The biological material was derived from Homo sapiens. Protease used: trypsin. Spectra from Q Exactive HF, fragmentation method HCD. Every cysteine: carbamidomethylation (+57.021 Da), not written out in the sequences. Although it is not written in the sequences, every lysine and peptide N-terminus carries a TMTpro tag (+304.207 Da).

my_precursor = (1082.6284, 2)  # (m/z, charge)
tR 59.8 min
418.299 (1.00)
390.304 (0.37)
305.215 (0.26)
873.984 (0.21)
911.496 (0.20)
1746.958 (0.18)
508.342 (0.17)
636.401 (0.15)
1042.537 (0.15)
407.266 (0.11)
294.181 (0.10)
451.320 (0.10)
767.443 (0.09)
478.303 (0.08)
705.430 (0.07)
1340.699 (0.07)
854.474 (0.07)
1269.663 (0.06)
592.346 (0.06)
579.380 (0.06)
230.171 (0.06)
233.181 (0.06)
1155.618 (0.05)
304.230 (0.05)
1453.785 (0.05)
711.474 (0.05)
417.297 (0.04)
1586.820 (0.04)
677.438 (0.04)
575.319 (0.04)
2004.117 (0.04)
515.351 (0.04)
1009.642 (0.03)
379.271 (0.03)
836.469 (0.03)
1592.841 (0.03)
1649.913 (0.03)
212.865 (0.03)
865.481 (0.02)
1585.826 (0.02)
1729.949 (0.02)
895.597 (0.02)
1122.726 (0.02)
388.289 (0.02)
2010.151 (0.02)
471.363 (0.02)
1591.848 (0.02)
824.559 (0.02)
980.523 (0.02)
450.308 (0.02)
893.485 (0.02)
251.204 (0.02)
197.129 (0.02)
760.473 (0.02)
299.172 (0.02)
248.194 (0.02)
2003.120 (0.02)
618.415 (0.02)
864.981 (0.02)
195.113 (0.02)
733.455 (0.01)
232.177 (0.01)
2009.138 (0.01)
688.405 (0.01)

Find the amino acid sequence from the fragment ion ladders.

The precursor ion (m/z 1082.6284, charge 2+) has a neutral mass of 2163.242 Da.

Here is the y series, read from the C-terminus and starting from water plus a proton (19.018):
y1 451.320: +432.302 = K(+304.21)
y2 508.342: +57.022 = G
y3 579.380: +71.038 = A
y4 636.401: +57.021 = G
y5 767.443: +131.042 = M
y6 854.474: +87.031 = S
y7 911.496: +57.022 = G
y8 1042.537: +131.041 = M
y9 1155.618: +113.081 = L/I
y10 1269.663: +114.045 = N
y11 1340.699: +71.036 = A
y12 1453.785: +113.086 = L/I
y14 1649.913: +196.128 = a mass that would fit P + V
y15 1746.958: +97.045 = P
End of the y ladder to MH+: 417.29 = L/I with the terminal +304.21

b ladder, read from the N-terminal end, beginning with a proton (1.007):
b1 418.299: +417.292 = L/I with the terminal +304.21
b2 515.351: +97.052 = P
b4 711.474: +196.123 = a mass that would fit P + V
b5 824.559: +113.085 = L/I
b6 895.597: +71.038 = A
b7 1009.642: +114.045 = N
b8 1122.726: +113.084 = L/I

These singly charged ions give only part of the sequence: LP[196.123 Da]LANLMGSMGAGK. I and L are not distinguished.

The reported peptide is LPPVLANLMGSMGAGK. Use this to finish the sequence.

196.123: PV, 196.121 by calculation
The whole peptide comes to 2163.240 Da, against 2163.242 measured.

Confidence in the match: high
Fragment assignments: b1 418.299, a1 390.304, whole tag 305.215, y15^2 873.984, y7 911.496, y15 1746.958, y2 508.342, y4 636.401, y8 1042.537, int(PPVL) 407.266, int(PPV) 294.181, y1 451.320, y5 767.443, int(PPVLA) 478.303, y11 1340.699, y6 854.474, y10 1269.663, int(PPVLAN) 592.346, y3 579.380, y9 1155.618, y12 1453.785, b4 711.474, b2 515.351, b7 1009.642, y6-H2O 836.469, y14 1649.913, y15-H2O^2 isotope 865.481, y15-NH3 1729.949, b6 895.597, b8 1122.726, b5 824.559, y7-H2O 893.485, int(PV) 197.129, int(LAN) 299.172, y15-H2O^2 864.981, int(PP) 195.113